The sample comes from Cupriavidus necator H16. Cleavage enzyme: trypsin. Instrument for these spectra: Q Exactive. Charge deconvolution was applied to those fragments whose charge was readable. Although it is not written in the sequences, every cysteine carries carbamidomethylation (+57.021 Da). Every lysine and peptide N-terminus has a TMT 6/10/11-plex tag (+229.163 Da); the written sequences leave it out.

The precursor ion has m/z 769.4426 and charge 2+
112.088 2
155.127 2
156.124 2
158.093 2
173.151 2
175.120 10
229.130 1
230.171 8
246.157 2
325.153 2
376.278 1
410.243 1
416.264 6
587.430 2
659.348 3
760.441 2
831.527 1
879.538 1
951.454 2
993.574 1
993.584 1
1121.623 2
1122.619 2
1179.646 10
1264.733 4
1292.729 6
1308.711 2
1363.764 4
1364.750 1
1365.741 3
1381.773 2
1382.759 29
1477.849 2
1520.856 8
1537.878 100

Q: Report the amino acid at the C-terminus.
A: The residue is arginine (R).

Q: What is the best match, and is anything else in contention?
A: KYENEGIAR
P(correct): 0.99

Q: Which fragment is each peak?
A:
175.120 → y1 +R
246.157 → y2 +A
416.264 → y4 +GI
659.348 → y6 +NE
951.454 → y8 +YE
587.430 → b1 +K
879.538 → b3 +YE
993.574 → b4 +N
1122.619 → b5 +E
1179.646 → b6 +G
1292.729 → b7 +I
1363.764 → b8 +A
158.093 → y1-NH3
229.130 → y2-NH3
1264.733 → a7
760.441 → parent-H2O++
1537.878 → parent
112.088 → Imm-R-NH3
230.171 → cleaved tag

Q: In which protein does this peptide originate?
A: Carboxyltransferase (H16_A0177, Q0KF92), residues 384 to 392; it is shared, with other genes numbering 1.